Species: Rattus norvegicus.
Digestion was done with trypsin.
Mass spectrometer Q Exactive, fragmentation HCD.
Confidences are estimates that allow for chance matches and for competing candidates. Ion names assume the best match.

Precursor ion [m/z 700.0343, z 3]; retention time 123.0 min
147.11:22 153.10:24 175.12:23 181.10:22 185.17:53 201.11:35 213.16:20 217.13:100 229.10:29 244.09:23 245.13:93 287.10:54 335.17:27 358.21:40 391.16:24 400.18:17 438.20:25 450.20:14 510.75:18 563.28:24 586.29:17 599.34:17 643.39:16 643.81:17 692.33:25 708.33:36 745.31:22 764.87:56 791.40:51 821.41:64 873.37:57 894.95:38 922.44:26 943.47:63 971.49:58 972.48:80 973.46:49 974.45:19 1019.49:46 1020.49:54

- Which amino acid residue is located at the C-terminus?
  R, arginine.

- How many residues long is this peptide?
  Peptide length = 18 residues.

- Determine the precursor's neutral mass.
  Applying (m/z − 1.00728) × 3 yields 2097.081 Da.

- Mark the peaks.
  y1 at 175.12 | y5 at 599.34 | y10++ at 586.29 | y11++ at 643.81 | y12++ at 708.33 | y13++ at 764.87 | y14++ at 821.41 | y15++ at 894.95 | y16++ at 943.47 | b2 at 213.16 | a2 at 185.17 | int(PFL) at 358.21

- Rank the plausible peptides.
  LVPFLLEDTENLDRNPGR (99%)